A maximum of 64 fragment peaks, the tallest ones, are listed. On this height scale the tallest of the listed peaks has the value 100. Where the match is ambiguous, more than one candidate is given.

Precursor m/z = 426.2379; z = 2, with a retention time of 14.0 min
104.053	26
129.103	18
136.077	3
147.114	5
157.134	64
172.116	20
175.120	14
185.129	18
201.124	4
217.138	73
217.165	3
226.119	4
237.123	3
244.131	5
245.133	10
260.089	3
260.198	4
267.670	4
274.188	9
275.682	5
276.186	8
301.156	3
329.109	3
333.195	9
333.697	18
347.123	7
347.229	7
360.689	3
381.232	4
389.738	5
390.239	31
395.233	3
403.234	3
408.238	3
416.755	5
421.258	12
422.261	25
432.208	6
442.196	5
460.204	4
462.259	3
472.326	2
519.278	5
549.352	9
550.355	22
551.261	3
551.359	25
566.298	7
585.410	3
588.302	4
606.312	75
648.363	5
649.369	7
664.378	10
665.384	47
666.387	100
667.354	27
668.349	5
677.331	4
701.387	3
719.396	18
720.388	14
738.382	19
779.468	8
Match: IATYEVR (confident)
Molecular formula: C38H62N10O12
Theoretical neutral mass: 850.4549 Da
Share of listed intensity explained: 19%
Bonds covered: 6 of 6
Source protein: Phenylacetic acid degradation protein PaaI (DVU_0601, Q72EH7)
Order not shown by the fragments: none
Ions assigned:
m/z 136.077: immonium Y
m/z 157.134: a2
m/z 175.120: y1
m/z 185.129: b2
m/z 274.188: y2
m/z 360.689: y6-H2O(2+)
m/z 403.234: y3
m/z 566.298: y4
m/z 667.354: y5
m/z 738.382: y6

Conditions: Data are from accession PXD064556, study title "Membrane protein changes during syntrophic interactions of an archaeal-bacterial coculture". Organisms in this study: Nitratidesulfovibrio vulgaris str. Hildenborough and Methanococcus maripaludis S2. The protease here was trypsin. Instrument: Orbitrap Exploris 480 (fragmentation by HCD).